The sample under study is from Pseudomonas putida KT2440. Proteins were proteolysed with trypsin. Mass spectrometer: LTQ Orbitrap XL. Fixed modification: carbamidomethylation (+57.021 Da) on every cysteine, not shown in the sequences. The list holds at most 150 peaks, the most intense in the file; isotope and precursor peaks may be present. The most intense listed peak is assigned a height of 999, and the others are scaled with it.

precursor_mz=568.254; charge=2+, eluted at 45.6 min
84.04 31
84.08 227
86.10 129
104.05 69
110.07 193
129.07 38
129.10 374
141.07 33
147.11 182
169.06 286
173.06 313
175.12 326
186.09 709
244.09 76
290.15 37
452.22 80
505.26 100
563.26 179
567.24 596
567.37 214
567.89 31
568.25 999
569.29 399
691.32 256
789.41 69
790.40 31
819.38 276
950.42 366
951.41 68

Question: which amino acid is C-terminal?
That is arginine (R).

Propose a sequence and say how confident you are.
GQMQQCIDR
Probability: 99%

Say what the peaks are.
[(84.04, "imm Q-NH3"), (86.10, "imm L/I"), (104.05, "imm M"), (169.06, "b2-NH3"), (175.12, "y1"), (186.09, "b2"), (290.15, "y2"), (563.26, "y4"), (568.25, "p(2+)"), (691.32, "y5"), (819.38, "y6"), (950.42, "y7")]